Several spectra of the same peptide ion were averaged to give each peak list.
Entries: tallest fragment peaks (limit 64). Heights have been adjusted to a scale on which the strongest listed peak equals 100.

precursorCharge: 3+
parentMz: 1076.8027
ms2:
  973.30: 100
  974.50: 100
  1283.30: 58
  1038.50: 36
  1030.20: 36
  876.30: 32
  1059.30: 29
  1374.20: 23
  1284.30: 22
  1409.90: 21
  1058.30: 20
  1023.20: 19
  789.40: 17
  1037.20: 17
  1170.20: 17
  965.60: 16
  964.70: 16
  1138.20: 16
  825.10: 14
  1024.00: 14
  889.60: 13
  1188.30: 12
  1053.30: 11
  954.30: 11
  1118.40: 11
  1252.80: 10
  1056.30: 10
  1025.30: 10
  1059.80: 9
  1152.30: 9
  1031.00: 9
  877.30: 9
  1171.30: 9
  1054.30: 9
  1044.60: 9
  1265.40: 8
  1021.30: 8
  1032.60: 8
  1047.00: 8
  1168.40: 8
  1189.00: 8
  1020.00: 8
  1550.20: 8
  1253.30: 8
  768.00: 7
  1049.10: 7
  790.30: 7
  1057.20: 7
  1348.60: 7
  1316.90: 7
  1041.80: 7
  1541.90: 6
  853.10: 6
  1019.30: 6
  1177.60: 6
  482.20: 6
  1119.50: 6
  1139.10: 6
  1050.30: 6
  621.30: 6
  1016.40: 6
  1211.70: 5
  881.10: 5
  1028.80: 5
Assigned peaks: 621.30 y_5, 789.40 y_7 +PA, 876.30 y_8 +S, 1118.40 y_10 +NQ, 1348.60 y_12 +TE, 768.00 y_14^2+ +GE, 825.10 y_15^2+ +N, 889.60 y_16^2+ +E, 973.30 y_18^2+ +PA, 1030.20 y_19^2+ +L, 1138.20 y_21^2+ +TD, 1188.30 y_22^2+ +T, 1252.80 y_23^2+ +Q, 1374.20 y_25^2+ +DQ, 1409.90 y_26^2+ +A, 482.20 b_5, 853.10 b_8 +DQQ, 954.30 b_9 +T, 1170.20 b_11 +TD, 1283.30 b_12 +L, 1056.30 b_20^2+, 1541.90 b_29^2+, 1550.20 y_29-H2O^2+, 1152.30 b_11-H2O, 1265.40 b_12-H2O, 1047.00 b_20-H2O^2+, 790.30 y_7 M+1, 877.30 y_8 M+1, 1119.50 y_10 M+1, 1171.30 b_11 M+1, 1284.30 b_12 M+1
Candidate sequences:
* Q(pyro)AEVADQQTTDLPAENGETENQSPASEEEK (confidence 0.99)
Chemical formula: C130H202N36O60; Backbone bonds with an ion: 16 of 29

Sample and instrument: The material is from Rattus norvegicus. The experiment used CID for fragmentation. MS2 resolution: low (0.5 m/z tolerance).